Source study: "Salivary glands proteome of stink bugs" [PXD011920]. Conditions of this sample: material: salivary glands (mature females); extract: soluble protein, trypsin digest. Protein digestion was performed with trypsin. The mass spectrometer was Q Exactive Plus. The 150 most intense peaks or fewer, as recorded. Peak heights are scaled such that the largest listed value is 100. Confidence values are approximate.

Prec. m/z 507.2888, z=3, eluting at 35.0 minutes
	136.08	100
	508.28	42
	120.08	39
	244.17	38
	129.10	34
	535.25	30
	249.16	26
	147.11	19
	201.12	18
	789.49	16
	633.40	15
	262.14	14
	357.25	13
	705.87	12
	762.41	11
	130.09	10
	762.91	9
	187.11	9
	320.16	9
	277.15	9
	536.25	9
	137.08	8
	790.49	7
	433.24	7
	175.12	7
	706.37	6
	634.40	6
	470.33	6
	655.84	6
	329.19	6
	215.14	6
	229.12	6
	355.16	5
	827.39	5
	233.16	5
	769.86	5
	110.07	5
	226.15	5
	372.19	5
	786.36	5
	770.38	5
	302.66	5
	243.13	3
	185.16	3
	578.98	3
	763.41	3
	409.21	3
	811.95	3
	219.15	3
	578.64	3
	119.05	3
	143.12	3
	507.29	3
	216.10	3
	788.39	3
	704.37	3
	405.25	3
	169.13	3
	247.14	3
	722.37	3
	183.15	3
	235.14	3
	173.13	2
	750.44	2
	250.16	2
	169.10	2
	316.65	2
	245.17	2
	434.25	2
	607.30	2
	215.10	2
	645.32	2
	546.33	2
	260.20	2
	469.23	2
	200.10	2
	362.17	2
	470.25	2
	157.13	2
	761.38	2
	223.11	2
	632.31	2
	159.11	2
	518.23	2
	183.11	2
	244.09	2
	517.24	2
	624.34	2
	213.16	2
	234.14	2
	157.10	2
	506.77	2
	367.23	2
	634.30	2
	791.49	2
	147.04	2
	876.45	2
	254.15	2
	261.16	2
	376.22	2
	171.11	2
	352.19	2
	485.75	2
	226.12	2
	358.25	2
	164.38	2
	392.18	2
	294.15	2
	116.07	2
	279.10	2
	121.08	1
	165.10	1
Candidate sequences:
* NEKYPVGVYILPK | 0.99
Modified residues: none
Formula: C73H114N16O19
Monoisotopic mass: 1518.8446 Da
Precursor error: -0.0 ppm
Backbone bonds with an ion: 11 of 12
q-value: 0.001
Residues the ladder does not order: N1-E2
Fragment annotation: 129.10 (y1-H2O), 130.09 (y1-NH3), 136.08 (imm. Y), 137.08 (imm. Y 13C), 147.11 (y1), 157.10 (int VG), 216.10 (a2), 226.15 (y2-H2O), 244.09 (b2), 244.17 (y2), 245.17 (y2 13C), 249.16 (int YI-CO), 250.16 (int YI-CO 13C), 254.15 (int PVG), 277.15 (int YI), 316.65 (b5 2+), 320.16 (int GVY), 355.16 (b3-NH3), 357.25 (y3), 358.25 (y3 13C), 372.19 (b3), 376.22 (int VYI), 433.24 (int GVYI), 434.25 (int GVYI 13C), 470.33 (y4), 507.29 (precursor 3+), 517.24 (b4-H2O), 518.23 (b4-NH3), 535.25 (b4), 536.25 (b4 13C), 632.31 (b5), 633.40 (y5), 634.40 (y5 13C), 770.38 (b7-H2O), 788.39 (b7), 789.49 (y7)